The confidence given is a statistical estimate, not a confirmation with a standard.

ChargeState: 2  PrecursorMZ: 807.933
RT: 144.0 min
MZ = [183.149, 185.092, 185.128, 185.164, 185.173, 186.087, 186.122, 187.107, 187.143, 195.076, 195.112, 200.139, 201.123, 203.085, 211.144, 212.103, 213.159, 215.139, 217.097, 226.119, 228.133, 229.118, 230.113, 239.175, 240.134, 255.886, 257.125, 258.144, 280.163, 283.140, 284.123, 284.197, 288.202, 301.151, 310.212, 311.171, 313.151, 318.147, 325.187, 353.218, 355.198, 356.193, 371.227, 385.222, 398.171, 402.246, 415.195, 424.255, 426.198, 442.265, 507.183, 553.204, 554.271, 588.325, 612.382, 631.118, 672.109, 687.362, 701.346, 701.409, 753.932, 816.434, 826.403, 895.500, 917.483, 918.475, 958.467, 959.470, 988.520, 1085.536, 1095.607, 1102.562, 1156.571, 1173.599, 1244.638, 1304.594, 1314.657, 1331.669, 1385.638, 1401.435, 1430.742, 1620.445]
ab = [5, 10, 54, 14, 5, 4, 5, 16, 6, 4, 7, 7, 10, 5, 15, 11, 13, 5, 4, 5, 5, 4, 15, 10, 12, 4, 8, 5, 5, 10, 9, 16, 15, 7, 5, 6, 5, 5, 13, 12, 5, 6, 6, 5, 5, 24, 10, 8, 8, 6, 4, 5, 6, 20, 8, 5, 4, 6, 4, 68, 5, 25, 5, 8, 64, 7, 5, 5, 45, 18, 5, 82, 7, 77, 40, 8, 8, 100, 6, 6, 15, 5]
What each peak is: y2 +LR (288.202); y3 +N (402.246); y4 +W (588.325); y5 +L (701.409); y6 +D (816.434); y7 +T (917.483); y8 +A (988.520); y9 +N (1102.562); y10 +A (1173.599); y11 +A (1244.638); y12 +S (1331.669); y13 +V (1430.742); b2 +AL (185.128); b3 +V (284.197); b4 +S (371.227); b5 +A (442.265); y3-NH3 (385.222); y9-NH3 (1085.536); y10-NH3 (1156.571); b4-H2O (353.218); b5-H2O (424.255); int. LV-CO (185.164); int. AN (186.087); int. VS (187.107); int. NL-CO (200.139); int. DL-CO (201.123); int. SAA-H2O (212.103); int. LV (213.159); int. NL (228.133); int. DL (229.118); int. SAA (230.113); int. VSA-H2O (240.134); int. AAN (257.125); int. VSA (258.144); int. DLW (415.195)
Putative peptide: ALVSAANATDLWNLR
Estimated confidence: almost certain
Mods: none; Elemental formula: C71H115N21O22; Calculated mass: 1613.8526 Da; Cleavages seen: 12 of 14; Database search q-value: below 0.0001; Protein match: Mechanosensitive ion channel MscS domain-containing protein (CT1897, Q8KB92); Organism: Chlorobaculum tepidum; Neutral mass: 1613.851 Da

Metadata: Taxonomy: Chlorobaculum tepidum TLS. Experimental condition: material: whole cell lysate; time: 20 hours post incubation. The protease used was trypsin. Ions fragmented via HCD.